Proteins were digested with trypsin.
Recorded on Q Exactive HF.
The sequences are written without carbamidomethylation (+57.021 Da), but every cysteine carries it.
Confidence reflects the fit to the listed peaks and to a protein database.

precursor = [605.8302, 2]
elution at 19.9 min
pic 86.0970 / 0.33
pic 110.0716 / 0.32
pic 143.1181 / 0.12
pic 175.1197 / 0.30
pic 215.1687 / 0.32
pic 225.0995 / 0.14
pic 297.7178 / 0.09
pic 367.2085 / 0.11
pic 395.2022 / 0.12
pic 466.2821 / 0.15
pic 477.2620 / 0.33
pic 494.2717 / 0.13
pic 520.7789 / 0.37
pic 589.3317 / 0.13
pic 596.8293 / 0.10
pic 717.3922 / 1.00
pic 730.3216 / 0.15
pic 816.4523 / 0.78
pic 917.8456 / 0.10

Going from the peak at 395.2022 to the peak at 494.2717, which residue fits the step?
Observed difference: 99.0695. Matching residue: valine (V). Residue mass: 99.0684.

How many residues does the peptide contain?
A total of 11 residues.

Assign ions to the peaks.
* 175.1197 = y1 +R
* 589.3317 = y5
* 717.3922 = y6 +Q
* 816.4523 = y7 +V
* 477.2620 = y8++ +H
* 520.7789 = y9++ +S
* 395.2022 = b4
* 494.2717 = b5 +V
* 143.1181 = a2
* 367.2085 = a4
* 596.8293 = precursor-H2O++
* 225.0995 = internal-SH
* 86.0970 = imm(L/I)
* 110.0716 = imm(H)

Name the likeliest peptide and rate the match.
GLSHVQSVVER (confidence 99%)

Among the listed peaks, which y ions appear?
y1, y5, y6, y7, y8 and y9.

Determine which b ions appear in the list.
b4 and b5.

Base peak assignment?
m/z 717.3922 corresponds to y6, i.e. the last 6 residues (QSVVER), charge 1+.

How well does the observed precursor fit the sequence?
Computed m/z 605.8306, giving -0.6 ppm error.